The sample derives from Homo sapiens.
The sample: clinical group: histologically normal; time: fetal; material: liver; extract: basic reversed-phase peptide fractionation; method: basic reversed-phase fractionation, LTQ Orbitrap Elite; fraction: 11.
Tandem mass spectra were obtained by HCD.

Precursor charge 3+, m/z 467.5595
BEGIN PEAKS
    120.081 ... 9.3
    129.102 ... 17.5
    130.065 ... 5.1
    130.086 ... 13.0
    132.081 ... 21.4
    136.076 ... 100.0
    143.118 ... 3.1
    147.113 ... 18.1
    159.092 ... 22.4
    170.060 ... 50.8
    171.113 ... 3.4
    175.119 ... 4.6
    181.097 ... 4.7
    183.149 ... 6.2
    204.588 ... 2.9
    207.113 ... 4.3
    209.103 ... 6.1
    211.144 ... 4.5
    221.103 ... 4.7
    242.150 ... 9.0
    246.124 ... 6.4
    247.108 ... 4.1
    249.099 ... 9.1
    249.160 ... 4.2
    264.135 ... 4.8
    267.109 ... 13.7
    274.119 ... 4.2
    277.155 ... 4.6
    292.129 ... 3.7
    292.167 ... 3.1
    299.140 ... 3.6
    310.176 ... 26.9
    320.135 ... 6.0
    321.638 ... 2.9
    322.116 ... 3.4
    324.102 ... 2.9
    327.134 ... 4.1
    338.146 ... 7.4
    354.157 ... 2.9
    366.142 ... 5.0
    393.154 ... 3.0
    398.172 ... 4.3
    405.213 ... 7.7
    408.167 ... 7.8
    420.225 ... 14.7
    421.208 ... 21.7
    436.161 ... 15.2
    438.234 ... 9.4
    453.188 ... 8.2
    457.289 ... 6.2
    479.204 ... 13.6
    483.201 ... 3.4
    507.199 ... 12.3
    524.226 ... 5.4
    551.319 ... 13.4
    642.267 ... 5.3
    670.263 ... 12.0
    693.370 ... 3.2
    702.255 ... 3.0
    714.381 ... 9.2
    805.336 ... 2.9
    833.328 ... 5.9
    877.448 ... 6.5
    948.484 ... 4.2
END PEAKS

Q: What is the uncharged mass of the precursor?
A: 1399.657 Da = 3 × (m/z − 1.00728).

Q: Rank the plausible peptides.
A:
  WEHAYYLQYK (near certain)

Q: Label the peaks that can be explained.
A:
mz,ion
129.102,y1-H2O
130.086,y1-NH3
136.076,imm Y
147.113,y1
159.092,imm W
209.103,HA internal
242.150,LQ internal
249.099,EH-H2O internal
249.160,YL-CO internal
264.135,QY-CO internal
267.109,EH internal
277.155,YL internal
292.129,QY internal
292.167,y2-H2O
299.140,YY-CO internal
310.176,y2
320.135,EHA-H2O internal
327.134,YY internal
338.146,EHA internal
398.172,AYY internal
405.213,YLQ internal
420.225,y3-H2O
421.208,y3-NH3
438.234,y3
453.188,b3
524.226,b4
551.319,y4
714.381,y5
877.448,y6
948.484,y7